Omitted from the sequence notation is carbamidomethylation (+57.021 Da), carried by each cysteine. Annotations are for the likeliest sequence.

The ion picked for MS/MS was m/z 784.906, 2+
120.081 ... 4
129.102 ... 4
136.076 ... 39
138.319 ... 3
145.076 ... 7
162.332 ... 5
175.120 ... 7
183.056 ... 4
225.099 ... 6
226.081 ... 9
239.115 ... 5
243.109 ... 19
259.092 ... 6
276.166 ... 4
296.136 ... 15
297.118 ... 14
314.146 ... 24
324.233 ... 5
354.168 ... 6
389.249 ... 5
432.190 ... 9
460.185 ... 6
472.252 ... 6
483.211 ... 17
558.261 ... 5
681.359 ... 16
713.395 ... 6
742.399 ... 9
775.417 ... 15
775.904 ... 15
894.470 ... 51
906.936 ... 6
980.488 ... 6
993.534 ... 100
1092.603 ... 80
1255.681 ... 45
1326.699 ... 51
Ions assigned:
175.120: y1 +R
276.166: y2 +T
389.249: y3 +I
681.359: y5 +YE
894.470: y7 +NV
993.534: y8 +V
1092.603: y9 +V
1255.681: y10 +Y
1326.699: y11 +A
243.109: b2 +QN
314.146: b3 +A
225.099: b2-H2O
226.081: b2-NH3
296.136: b3-H2O
297.118: b3-NH3
460.185: b4-NH3
558.261: b5-H2O
775.904: precursor-H2O(2+)
136.076: Imm-Y
Interpretation: QNAYVVNVYEITR
Probability correct: 99%
Molecular formula: C70H109N19O22
Theoretical neutral mass: 1567.7995 Da
Matched intensity: 81%
Bond coverage: 9 of 12
Order taken from the database: Q1-N2, N7-V8, Y9-E10

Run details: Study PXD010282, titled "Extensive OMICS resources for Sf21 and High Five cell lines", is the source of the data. Species listed for the study: Spodoptera frugiperda and Trichoplusia ni. Sample details: strain: High Five; material: cells; extract: tryptic peptides, high pH reversed-phase prefractionated; method: MaxQuant Andromeda peak list, HCD FTMS. The digest was prepared with trypsin. The software merged each recognised isotope cluster into one peak at charge 1.